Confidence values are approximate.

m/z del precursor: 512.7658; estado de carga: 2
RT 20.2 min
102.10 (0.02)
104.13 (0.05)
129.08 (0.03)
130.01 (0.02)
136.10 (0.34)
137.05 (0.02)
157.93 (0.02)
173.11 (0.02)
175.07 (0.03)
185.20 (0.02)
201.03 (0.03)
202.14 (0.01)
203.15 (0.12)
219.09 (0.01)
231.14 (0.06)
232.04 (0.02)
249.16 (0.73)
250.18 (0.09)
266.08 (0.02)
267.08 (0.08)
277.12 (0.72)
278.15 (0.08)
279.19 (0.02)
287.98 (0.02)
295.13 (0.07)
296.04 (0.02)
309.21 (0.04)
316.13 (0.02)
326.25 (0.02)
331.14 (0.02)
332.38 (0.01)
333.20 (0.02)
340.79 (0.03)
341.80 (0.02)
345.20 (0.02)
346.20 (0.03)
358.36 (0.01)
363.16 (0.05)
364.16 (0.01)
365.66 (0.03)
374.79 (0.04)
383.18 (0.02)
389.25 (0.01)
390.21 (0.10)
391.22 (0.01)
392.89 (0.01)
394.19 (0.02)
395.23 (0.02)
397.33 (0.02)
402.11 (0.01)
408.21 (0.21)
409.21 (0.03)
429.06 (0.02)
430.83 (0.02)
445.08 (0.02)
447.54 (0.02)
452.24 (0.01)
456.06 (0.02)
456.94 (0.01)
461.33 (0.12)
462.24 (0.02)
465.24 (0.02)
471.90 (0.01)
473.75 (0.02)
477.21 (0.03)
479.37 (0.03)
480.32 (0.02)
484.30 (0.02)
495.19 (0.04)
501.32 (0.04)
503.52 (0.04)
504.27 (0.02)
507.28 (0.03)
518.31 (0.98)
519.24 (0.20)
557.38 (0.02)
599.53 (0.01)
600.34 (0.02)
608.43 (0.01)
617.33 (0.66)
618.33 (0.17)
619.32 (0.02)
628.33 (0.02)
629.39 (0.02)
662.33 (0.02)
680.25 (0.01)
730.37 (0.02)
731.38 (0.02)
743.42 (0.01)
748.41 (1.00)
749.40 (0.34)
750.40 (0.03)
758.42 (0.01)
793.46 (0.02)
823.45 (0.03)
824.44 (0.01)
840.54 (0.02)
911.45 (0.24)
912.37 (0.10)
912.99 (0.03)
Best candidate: IYMVGAGTGR (confidence 99%)
Molecular formula: C44H73N13O13S
Theoretical neutral mass: 1023.5172 Da
Bonds covered: 7 of 9
From protein: Kelch repeat protein (Ccel_0108, B8I4E2)
Location: 290-299
Precursor neutral mass: 1023.517 Da
Assigned peaks: 748.41 [y8], 518.31 [y6], 249.16 [a2], 277.12 [b2], 617.33 [y7], 749.40 [y8 iso1], 136.10 [imm. Y], 911.45 [y9], 408.21 [b3], 519.24 [y6 iso1], 618.33 [y7 iso1], 461.33 [y5], 390.21 [y4 or b3-H2O], 912.37 [y9 iso1], 231.14 [y5^2+], 104.13 [imm. M], 501.32 [y6-NH3], 309.21 [y7^2+], 374.79 [y8^2+], 409.21 [b3 iso1], 479.37 [a4], 507.28 [b4], 175.07 [y1], 462.24 [y5 iso1], 333.20 [y3]

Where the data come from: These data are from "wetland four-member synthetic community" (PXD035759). Experimental condition: organism: Ruminiclostridium cellulolyticum + Desulfovibrio vulgaris + Methanospirillum hungatei + Methanosaeta concilii; strain: H10 + Hildenborough + JF-1 + GP6; material: cells (quad-culture cell pellet); medium: modified VM medium with 10 g/L cellulose. Protease: trypsin. MS instrument: LTQ Orbitrap Elite | fragmentation: HCD. Expect fragment mass errors of up to 0.5 m/z.